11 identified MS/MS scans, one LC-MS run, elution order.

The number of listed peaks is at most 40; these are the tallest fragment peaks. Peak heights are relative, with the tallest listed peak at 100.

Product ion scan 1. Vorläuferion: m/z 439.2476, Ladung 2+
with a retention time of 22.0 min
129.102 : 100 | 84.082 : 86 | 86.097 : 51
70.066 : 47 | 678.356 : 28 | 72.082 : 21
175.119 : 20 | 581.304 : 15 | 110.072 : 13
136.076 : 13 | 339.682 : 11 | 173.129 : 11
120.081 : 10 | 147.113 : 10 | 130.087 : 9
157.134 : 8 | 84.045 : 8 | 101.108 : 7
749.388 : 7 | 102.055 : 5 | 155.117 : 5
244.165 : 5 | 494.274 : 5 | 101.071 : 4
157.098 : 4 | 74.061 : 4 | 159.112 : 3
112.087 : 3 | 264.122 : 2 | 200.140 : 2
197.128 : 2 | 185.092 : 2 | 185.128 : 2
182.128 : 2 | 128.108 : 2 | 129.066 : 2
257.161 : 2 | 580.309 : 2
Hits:
* KAPSGYVR, 99%
Peaks accounted for: y1 = 175.119; y4 = 494.274; y5 = 581.304; y6 = 678.356; y6 2+ = 339.682; y7 = 749.388; b2 = 200.140; y2-NH3 = 257.161; b2-H2O = 182.128; a1 = 101.108; immonium P = 70.066; immonium V = 72.082; immonium K-NH3 = 84.082; immonium R-NH3 = 112.087; immonium Y = 136.076

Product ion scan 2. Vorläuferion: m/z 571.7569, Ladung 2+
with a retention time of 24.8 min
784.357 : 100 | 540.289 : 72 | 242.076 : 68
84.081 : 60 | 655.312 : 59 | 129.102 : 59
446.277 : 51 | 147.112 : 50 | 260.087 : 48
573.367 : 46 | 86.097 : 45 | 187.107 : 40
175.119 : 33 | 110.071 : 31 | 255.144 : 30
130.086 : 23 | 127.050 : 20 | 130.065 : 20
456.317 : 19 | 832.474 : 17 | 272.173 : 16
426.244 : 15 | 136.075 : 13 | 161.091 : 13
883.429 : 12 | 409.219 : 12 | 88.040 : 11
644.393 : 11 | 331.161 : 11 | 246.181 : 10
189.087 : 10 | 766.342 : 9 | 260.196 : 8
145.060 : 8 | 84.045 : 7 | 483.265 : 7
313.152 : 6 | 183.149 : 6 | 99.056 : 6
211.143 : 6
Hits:
* GSDVEDGGPGPR, 99%
Peaks accounted for: y1 = 175.119; y2 = 272.173; y4 = 426.244; y5 = 483.265; y6 = 540.289; y7 = 655.312; y8 = 784.357; y9 = 883.429; b2 = 145.060; b3 = 260.087; y2-NH3 = 255.144; y4-NH3 = 409.219; y8-H2O = 766.342; b2-H2O = 127.050; b3-H2O = 242.076; immonium E-H2O = 84.045; immonium D = 88.040

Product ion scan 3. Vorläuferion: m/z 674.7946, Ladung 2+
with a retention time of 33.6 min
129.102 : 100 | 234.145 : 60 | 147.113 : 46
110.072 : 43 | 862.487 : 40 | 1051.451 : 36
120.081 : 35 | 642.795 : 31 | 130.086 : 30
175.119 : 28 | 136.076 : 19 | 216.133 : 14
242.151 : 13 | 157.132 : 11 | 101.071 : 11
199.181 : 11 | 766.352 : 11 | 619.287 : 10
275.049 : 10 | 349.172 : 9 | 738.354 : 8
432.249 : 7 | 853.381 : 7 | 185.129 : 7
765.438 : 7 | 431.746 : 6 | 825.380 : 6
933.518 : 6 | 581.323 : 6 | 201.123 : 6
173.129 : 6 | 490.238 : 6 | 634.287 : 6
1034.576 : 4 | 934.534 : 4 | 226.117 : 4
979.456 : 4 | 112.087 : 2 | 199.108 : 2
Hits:
* FARDEFSM[Oxidation]DSK, 99%
Peaks accounted for: y1 = 147.113; y2 = 234.145; y3 = 349.172; b4 = 490.238; b5 = 619.287; b6 = 766.352; b7 = 853.381; y1-H2O = 129.102; y1-NH3 = 130.086; y2-H2O = 216.133; b9-CH4SO = 1051.451; a6 = 738.354; precursor-CH4SO 2+ = 642.795; immonium R-NH3 = 112.087; immonium F = 120.081
Another precursor seems to contribute: LAGATAPPAHVVSR (2+, m/z 673.88): y1 = 175.119; b2 = 185.129; b3 = 242.151; y7 = 765.438; y8 = 862.487; y10 = 1034.576

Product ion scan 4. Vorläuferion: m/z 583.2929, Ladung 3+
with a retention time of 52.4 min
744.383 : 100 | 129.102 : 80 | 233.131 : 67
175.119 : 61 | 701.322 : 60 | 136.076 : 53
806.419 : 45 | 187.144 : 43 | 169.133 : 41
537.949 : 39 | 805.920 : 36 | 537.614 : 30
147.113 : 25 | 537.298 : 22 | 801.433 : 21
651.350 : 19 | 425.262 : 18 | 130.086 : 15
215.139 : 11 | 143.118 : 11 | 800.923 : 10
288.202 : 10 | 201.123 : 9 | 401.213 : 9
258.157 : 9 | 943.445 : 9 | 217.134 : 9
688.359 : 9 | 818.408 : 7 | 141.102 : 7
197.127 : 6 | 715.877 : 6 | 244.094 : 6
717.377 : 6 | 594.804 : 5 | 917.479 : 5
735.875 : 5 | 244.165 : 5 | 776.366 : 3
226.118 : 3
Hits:
* M[Oxidation]IGEIDRVTYEHLR, 90%
Peaks accounted for: y1 = 175.119; y2 = 288.202; y3 = 425.262; y5 = 717.377; y6 = 818.408; y7 = 917.479; y8 2+ = 537.298; y9 2+ = 594.804; y10 2+ = 651.350; y11 2+ = 715.877; y12 2+ = 744.383; y13 2+ = 800.923; y12-NH3 2+ = 735.875; b2-CH4SO = 197.127; a2 = 233.131; VT internal = 201.123; immonium Y = 136.076

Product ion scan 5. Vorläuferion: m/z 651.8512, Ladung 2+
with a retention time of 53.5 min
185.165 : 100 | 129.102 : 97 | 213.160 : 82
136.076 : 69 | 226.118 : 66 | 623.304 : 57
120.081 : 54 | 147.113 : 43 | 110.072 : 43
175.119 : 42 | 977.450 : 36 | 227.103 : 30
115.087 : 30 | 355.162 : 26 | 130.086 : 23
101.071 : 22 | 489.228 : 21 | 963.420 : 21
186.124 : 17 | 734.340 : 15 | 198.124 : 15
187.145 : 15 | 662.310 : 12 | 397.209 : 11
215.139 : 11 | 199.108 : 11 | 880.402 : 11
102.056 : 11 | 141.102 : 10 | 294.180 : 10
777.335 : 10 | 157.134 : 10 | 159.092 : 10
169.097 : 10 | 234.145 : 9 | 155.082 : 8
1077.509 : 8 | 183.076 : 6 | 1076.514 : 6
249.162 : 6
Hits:
* LVLPEQPEYSK, 99%
Peaks accounted for: y1 = 147.113; y2 = 234.145; y3 = 397.209; y5 = 623.304; y7 = 880.402; y8 = 977.450; y8 2+ = 489.228; b2 = 213.160; y1-H2O = 129.102; y1-NH3 = 130.086; y6-NH3 = 734.340; a2 = 185.165; QP-CO internal = 198.124; PE-CO internal = 199.108; QP internal = 226.118; PE internal = 227.103; PEQ internal = 355.162; immonium Q = 101.071; immonium E = 102.056; immonium Y = 136.076

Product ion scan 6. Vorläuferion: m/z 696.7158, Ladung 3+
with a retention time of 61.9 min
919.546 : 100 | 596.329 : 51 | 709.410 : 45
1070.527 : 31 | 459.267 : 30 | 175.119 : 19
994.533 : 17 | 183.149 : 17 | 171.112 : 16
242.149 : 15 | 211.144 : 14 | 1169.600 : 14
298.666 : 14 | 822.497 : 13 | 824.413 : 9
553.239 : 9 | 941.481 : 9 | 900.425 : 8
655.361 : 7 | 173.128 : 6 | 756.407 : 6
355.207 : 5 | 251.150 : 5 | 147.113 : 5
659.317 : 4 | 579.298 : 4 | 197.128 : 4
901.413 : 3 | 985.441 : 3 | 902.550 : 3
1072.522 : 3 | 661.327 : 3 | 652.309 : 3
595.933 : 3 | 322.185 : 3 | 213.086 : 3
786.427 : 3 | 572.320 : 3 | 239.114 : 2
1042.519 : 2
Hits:
* GLAYLHTGQEVPIIHGNIR, 99%
Peaks accounted for: y1 = 175.119; y4 = 459.267; y5 = 596.329; y5 2+ = 298.666; y6 = 709.410; y6 2+ = 355.207; y7 = 822.497; y8 = 919.546; b2 = 171.112; b3 = 242.149; b6 = 655.361; b7 = 756.407; b9 = 941.481; b10 = 1070.527; b11 = 1169.600; y5-NH3 = 579.298; PI-CO internal = 183.149; VP internal = 197.128; PI internal = 211.144; HT internal = 239.114; LH internal = 251.150

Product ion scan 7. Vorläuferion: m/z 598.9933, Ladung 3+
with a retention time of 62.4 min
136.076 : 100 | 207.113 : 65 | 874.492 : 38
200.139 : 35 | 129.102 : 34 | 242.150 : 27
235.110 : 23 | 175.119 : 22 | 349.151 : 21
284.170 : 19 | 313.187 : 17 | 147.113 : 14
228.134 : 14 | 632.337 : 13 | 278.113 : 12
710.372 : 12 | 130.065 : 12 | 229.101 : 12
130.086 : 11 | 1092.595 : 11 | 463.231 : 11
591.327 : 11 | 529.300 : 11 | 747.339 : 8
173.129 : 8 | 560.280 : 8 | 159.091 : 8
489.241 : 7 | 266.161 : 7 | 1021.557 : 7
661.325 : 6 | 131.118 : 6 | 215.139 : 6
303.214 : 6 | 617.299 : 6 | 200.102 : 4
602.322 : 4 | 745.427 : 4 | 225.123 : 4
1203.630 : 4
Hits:
* AYNILQAFPHLDKHK, 99%
Peaks accounted for: y1 = 147.113; y2 = 284.170; y7 = 874.492; y8 = 1021.557; y9 = 1092.595; b2 = 235.110; b3 = 349.151; y1-H2O = 129.102; y1-NH3 = 130.086; y2-H2O = 266.161; y10-NH3 = 1203.630; y10-NH3 2+ = 602.322; a2 = 207.113; QA internal = 200.102; NI-CO internal = 200.139; NI internal = 228.134; LQ internal = 242.150; YN internal = 278.113; LQA internal = 313.187; PHLD internal = 463.231; PHLDK internal = 591.327; immonium Y = 136.076

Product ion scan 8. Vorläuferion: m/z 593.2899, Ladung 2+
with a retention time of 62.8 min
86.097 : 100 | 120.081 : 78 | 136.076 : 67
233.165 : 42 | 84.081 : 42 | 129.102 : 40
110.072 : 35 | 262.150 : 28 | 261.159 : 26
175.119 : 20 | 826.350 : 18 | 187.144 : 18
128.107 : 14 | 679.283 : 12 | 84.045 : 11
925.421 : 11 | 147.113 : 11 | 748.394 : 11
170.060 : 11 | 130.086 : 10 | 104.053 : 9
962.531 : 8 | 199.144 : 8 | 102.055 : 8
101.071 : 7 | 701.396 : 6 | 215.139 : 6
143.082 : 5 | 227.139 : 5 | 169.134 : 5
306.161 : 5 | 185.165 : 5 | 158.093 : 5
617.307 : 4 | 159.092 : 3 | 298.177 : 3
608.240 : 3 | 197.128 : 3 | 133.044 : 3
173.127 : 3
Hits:
* FLVFAC[Carbamidomethyl]ADSR, 99%
Peaks accounted for: y1 = 175.119; y2 = 262.150; y5 = 608.240; y6 = 679.283; y7 = 826.350; y8 = 925.421; b2 = 261.159; y1-NH3 = 158.093; a2 = 233.165; immonium L/I = 86.097; immonium F = 120.081; immonium C(cam) = 133.044

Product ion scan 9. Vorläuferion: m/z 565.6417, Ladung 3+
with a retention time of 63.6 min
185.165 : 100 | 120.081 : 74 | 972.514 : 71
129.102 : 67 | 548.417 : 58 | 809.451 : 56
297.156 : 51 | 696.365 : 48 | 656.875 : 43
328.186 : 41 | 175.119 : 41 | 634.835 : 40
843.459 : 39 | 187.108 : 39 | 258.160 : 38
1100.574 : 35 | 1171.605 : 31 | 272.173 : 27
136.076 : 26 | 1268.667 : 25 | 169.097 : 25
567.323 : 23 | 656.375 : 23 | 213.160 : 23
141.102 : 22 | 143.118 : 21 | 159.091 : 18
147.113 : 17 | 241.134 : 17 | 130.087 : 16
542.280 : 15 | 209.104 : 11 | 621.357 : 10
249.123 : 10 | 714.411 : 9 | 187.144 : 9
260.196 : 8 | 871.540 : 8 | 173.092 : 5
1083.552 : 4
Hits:
* LVDVPAQYIETYKR, 99%
Peaks accounted for: y1 = 175.119; y4 = 567.323; y5 = 696.365; y6 = 809.451; y7 = 972.514; y8 = 1100.574; y9 = 1171.605; y10 = 1268.667; y10 2+ = 634.835; b2 = 213.160; b3 = 328.186; y8-NH3 = 1083.552; y8-NH3 2+ = 542.280; a2 = 185.165; PA-CO internal = 141.102; PA internal = 169.097; PAQ internal = 297.156; immonium Y = 136.076

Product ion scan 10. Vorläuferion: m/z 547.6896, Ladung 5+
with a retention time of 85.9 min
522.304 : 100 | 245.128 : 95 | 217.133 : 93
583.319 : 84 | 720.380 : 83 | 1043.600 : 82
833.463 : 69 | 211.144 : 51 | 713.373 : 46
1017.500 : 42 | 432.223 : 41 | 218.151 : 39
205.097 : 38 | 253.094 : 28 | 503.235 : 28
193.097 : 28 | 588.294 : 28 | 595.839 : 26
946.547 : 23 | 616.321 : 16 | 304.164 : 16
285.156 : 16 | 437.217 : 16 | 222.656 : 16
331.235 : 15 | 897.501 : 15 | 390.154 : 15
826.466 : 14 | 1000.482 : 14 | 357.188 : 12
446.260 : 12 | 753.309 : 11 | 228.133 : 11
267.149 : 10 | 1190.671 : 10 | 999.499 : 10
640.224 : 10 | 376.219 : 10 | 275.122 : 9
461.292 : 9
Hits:
* FGVQIDDKNWPPFFPIIHHDIAK, 99%
Peaks accounted for: y2 = 218.151; y3 = 331.235; y4 = 446.260; y5 = 583.319; y6 = 720.380; y7 = 833.463; y8 = 946.547; y9 = 1043.600; y9 2+ = 522.304; y10 = 1190.671; y10 2+ = 595.839; b2 = 205.097; b3 = 304.164; b4 = 432.223; b9 = 1017.500; b9-H2O = 999.499; b9-NH3 = 1000.482; PI internal = 211.144; PF-CO internal = 217.133; VQ internal = 228.133; PF internal = 245.128; HD internal = 253.094; GVQ internal = 285.156; HHD internal = 390.154; HDIA internal = 437.217; IHHD internal = 503.235; PIIHHD internal = 713.373

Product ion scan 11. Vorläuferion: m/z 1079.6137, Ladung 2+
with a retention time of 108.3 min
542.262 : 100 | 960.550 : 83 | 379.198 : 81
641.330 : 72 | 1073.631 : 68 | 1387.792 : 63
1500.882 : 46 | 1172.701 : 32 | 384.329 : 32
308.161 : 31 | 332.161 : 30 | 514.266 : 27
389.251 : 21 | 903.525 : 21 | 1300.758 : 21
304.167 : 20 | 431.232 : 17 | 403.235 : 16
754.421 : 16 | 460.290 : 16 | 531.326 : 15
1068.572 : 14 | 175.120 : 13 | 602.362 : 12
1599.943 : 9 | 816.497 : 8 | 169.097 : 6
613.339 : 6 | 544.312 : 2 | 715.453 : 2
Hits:
* QVPAYVISQVIGSTLAAATLR, 99%
Peaks accounted for: y1 = 175.120; y3 = 389.251; y4 = 460.290; y5 = 531.326; y6 = 602.362; y7 = 715.453; y8 = 816.497; y9 = 903.525; y10 = 960.550; y11 = 1073.631; y12 = 1172.701; y13 = 1300.758; y14 = 1387.792; y15 = 1500.882; y16 = 1599.943; b3-NH3 = 308.161; b4-NH3 = 379.198; b5-NH3 = 542.262; b6-NH3 = 641.330; b7-NH3 = 754.421; b10-NH3 = 1068.572; PA internal = 169.097; PAY internal = 332.161; VPAY internal = 431.232; PAYVI internal = 544.312

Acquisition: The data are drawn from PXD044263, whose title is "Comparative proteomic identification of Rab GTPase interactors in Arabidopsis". The analysed material came from Arabidopsis thaliana. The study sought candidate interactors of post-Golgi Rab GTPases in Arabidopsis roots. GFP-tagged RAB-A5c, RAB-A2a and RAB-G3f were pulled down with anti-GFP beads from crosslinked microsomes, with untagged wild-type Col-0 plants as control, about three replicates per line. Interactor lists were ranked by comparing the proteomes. Conditions of this sample: strain: Col-0; material: roots; treatment: naphthyl acetic acid; dose: 5 µM; time: 3 days after treatment (17 days growth); medium: 0.3x Murashige and Skoog, 1% sucrose, liquid; extract: anti-GFP co-immunoprecipitation of crosslinked microsomes. The digesting enzyme was trypsin. Acquisition was done on Q Exactive.